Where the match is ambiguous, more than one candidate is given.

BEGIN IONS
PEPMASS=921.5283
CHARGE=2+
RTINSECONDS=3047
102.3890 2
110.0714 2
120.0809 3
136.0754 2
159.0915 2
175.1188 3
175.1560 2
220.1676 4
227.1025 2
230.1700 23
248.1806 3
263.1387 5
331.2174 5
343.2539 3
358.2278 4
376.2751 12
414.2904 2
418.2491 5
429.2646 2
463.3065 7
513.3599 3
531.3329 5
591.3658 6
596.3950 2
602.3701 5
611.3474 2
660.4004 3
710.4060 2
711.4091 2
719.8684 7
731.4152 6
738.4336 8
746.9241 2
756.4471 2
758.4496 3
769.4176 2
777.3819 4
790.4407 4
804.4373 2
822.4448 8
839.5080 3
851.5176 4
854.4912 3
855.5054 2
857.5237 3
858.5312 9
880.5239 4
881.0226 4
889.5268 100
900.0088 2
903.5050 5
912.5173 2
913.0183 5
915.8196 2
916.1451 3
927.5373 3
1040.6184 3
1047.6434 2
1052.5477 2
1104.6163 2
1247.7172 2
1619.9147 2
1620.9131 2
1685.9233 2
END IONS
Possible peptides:
* [TMT6plex]-TSLAEM[Oxidation]LLFQSK[TMT6plex] (confidence 99%)
PTMs: a TMT 6/10/11-plex tag on the N-terminus, oxidation on M6 and a TMT 6/10/11-plex tag on K12; Chemical formula: C77[13C]8H142N16[15N]2O24S; Theoretical neutral mass: 1841.0374 Da; Mass error: +2.5 ppm; Share of listed intensity explained: 60%; Bonds covered: 10 of 11; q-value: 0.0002; Observed mass: 1841.042 Da; Residues whose order the peaks leave open: M6-L7
Labelled peaks:
precursor-CH4SO^2: 889.5268
cleaved tag: 230.1700
y1: 376.2751
y4: 738.4336
y2: 463.3065
b5: 731.4152
y3: 591.3658
b3: 531.3329
b4: 602.3701
b1: 331.2174
precursor-NH3^2: 913.0183
b2: 418.2491
y5: 851.5176
imm(F): 120.0809
b8-CH4SO: 1040.6184
b7-CH4SO: 927.5373
y7-CH4SO: 1047.6434
precursor-H2O^2: 912.5173
y9-CH4SO: 1247.7172
b8: 1104.6163

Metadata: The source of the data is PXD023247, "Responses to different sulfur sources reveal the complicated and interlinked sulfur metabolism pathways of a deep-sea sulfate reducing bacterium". Sampled organism(s): Oceanidesulfovibrio marinus. Experimental condition: run type: fraction series; strain: CS1; material: cells. Digestion enzyme: trypsin. The spectra come from Q Exactive Plus, and fragmentation was by HCD.